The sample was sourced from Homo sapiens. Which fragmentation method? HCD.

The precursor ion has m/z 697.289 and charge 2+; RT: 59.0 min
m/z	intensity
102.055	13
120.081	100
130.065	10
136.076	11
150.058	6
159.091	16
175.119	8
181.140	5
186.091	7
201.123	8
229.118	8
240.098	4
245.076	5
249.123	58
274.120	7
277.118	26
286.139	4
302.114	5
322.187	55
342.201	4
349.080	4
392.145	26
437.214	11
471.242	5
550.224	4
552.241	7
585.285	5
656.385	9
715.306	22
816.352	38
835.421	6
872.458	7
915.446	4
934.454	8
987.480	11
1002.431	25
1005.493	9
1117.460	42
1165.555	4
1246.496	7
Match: FEDWTYDDFR (confidence 0.99)
Formula: C65H80N14O21
Bond coverage: 9 of 9
Source protein: Chitinase domain-containing protein 1 (CHID1, Q9BWS9)
Protein positions: 152-161
Organism: Homo sapiens
Precursor neutral mass: 1392.563 Da
Peak identities:
102.055	13	Imm-E
120.081	100	Imm-F
130.065	10	none
136.076	11	Imm-Y
150.058	6	none
159.091	16	Imm-W
175.119	8	y1+
181.140	5	none
186.091	7	none
201.123	8	none
229.118	8	none
240.098	4	none
245.076	5	int(ED)
249.123	58	a2+
274.120	7	int(DW-CO)
277.118	26	b2+
286.139	4	none
302.114	5	int(DW)
322.187	55	y2+
342.201	4	none
349.080	4	none
392.145	26	b3+
437.214	11	y3+
471.242	5	none
550.224	4	y8-H2O++
552.241	7	y4+
585.285	5	none
656.385	9	none
715.306	22	y5+
816.352	38	y6+
835.421	6	none
872.458	7	none
915.446	4	none
934.454	8	none
987.480	11	none
1002.431	25	y7+
1005.493	9	none
1117.460	42	y8+
1165.555	4	none
1246.496	7	y9+